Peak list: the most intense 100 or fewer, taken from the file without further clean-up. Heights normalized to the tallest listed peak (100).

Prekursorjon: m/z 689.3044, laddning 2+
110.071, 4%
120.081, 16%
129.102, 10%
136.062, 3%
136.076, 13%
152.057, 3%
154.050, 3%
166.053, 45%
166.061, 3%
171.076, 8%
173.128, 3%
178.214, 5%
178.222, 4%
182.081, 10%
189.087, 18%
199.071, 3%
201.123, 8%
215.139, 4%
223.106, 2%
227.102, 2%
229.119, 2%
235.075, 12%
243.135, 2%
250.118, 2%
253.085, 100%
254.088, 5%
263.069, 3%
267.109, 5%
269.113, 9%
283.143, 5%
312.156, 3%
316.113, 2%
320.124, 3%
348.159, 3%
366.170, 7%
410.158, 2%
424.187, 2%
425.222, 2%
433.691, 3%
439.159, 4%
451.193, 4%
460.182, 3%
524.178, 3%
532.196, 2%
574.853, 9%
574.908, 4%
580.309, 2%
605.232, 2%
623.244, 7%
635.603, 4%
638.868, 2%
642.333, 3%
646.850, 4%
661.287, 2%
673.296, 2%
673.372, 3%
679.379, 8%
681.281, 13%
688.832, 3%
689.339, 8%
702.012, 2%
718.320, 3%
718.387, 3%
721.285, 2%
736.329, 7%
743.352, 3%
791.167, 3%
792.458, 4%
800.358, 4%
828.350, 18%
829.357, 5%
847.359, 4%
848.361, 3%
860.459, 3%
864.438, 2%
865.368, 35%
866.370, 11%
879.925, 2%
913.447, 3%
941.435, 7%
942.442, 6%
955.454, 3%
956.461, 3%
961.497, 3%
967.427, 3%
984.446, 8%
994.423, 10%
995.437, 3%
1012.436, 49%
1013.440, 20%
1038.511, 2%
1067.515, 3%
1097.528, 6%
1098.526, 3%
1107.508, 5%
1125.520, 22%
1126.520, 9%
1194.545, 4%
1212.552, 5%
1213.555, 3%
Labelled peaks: 253.085 is y2, 1012.436 is b9, 166.053 is y1, 865.368 is b8, 1125.520 is b10, 1013.440 is b9 iso1, 189.087 is y2-CH4SO, 120.081 is immonium F, 235.075 is y2-H2O, 866.370 is b8 iso1, 994.423 is b9-H2O, 1126.520 is b10 iso1, 201.123 is internal IS, 984.446 is a9, 736.329 is b7, 623.244 is b6, 366.170 is y3, 1097.528 is a10, 267.109 is internal HE, 1107.508 is b10-H2O, 254.088 is y2 iso1, 1212.552 is b11, 1194.545 is b11-H2O, 110.071 is immonium H, 451.193 is b4, 439.159 is internal HEGD, 215.139 is internal LE-CO, 847.359 is b8-H2O, 848.361 is b8-H2O iso1, 1098.526 is a10 iso1, 718.320 is b7-H2O, 173.128 is internal IS-CO, 1213.555 is b11 iso1, 348.159 is y3-H2O, 229.119 is internal DL, 605.232 is b6-H2O, 243.135 is internal LE, 424.187 is b8-H2O++
Best candidate: SPHEGDLEFISM(+15.99)
Match probability: 0.99
Modifications: oxidation on M12 | Molecular formula: C59H88N14O22S | Calculated mass: 1376.5918 Da | Share of listed intensity explained: 63% | Bond coverage: 7 of 11 | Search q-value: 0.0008 | Species: Homo sapiens | Precursor neutral mass: 1376.594 Da | Residues the ladder does not order: S1-E4, G5-D6

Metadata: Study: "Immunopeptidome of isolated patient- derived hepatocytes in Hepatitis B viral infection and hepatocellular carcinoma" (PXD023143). This one is from Homo sapiens. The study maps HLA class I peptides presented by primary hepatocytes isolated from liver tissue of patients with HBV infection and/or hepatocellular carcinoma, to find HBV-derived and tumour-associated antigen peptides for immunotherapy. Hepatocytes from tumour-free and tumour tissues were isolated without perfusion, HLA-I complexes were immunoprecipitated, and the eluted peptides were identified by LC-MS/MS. Recorded for this sample: extract: HLA-I bound peptides (immunoprecipitation). The samples were not digested with a protease. Acquired on Orbitrap Fusion Lumos with HCD.